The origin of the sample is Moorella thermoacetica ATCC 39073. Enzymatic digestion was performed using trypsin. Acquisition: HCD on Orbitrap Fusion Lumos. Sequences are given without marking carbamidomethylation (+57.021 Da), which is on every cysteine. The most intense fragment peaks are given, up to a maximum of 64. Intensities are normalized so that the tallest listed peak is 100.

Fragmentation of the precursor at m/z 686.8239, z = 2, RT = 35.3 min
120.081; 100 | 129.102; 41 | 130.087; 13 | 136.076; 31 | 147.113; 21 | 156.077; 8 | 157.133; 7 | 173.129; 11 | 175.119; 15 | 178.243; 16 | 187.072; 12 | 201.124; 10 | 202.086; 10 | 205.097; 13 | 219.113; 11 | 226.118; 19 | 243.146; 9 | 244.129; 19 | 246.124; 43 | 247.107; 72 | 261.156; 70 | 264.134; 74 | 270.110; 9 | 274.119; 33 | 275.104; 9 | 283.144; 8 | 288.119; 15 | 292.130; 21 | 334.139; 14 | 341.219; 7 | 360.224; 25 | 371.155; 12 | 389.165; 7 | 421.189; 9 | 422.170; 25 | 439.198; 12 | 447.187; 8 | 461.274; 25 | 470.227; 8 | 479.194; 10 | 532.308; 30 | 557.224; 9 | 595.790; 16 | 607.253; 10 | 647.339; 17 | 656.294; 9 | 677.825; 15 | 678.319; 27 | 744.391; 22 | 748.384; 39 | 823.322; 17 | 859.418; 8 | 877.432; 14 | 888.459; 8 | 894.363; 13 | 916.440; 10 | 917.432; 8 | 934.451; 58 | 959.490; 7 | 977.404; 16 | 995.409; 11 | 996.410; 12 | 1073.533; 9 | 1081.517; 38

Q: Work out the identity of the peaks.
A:
- y1 +K, 147.113
- y2 +N, 261.156
- y3 +V, 360.224
- y4 +T, 461.274
- y5 +A, 532.308
- y6 +D, 647.339
- y7 +T, 748.384
- y8 +E, 877.432
- y9 +G, 934.451
- y10 +F, 1081.517
- b2 +QY, 292.130
- b3 +F, 439.198
- y1-18, 129.102
- y1-17, 130.087
- y2-18, 243.146
- y2-17, 244.129
- y8-18, 859.418
- y9-18, 916.440
- b2-18, 274.119
- b2-17, 275.104
- b3-18, 421.189
- b3-17, 422.170
- b4-17, 479.194
- b5-18, 607.253
- b7-18, 823.322
- b8-18, 894.363
- b9-18, 995.409
- a2, 264.134
- p-18^2, 677.825
- int. TV-28, 173.129
- int. GE, 187.072
- int. TV, 201.124
- int. FG, 205.097
- int. GET-18, 270.110
- int. GET, 288.119
- int. FGE, 334.139
- int. TDAT, 389.165
- immonium F, 120.081
- immonium Y, 136.076
- b9-18+i, 996.410

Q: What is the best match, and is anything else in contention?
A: QYFGETDATVNK
Confidence: firm, 99%
Could also be: none found

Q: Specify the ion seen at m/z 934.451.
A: The peak at m/z 934.451 belongs to y9, i.e. the last 9 residues (GETDATVNK), charge 1+.

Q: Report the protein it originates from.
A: Triosephosphate isomerase (tpiA, Q2RLU0), residues 99 to 110 (shared; other genes: 1).